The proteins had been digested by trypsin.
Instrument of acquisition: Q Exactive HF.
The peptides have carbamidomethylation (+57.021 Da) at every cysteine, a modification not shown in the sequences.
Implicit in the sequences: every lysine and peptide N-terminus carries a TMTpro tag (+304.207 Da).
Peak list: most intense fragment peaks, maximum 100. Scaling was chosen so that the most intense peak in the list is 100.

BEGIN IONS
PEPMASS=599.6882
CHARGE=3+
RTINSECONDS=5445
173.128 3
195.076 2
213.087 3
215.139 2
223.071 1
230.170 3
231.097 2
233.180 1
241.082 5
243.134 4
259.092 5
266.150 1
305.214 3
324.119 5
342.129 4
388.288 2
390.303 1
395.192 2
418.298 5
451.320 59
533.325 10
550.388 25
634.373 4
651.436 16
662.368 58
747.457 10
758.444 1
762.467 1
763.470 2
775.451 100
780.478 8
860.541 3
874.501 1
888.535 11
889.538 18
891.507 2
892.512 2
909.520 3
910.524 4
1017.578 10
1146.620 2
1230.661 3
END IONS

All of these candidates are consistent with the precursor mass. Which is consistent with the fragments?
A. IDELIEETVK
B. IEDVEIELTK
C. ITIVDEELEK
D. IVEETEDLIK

Candidate A. The matched b and y ions number 12 for A, 3 for B, 2 for C and 3 for D.

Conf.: 0.99
Matched peaks: 775.451 -> b4, 451.320 -> y1, 662.368 -> b3, 550.388 -> y2, 651.436 -> y3, 888.535 -> b5, 533.325 -> b2, 1017.578 -> b6, 747.457 -> a4, 780.478 -> y4, 259.092 -> internal-EE, 418.298 -> b1, 241.082 -> internal-EE-H2O, 634.373 -> a3, 243.134 -> internal-EL, 305.214 -> tag ion, 860.541 -> a5, 909.520 -> y5, 213.087 -> internal-ET-H2O, 231.097 -> internal-ET, 1146.620 -> b7, 891.507 -> y5-H2O, 215.139 -> internal-EL-CO, 762.467 -> y4-H2O, 390.303 -> a1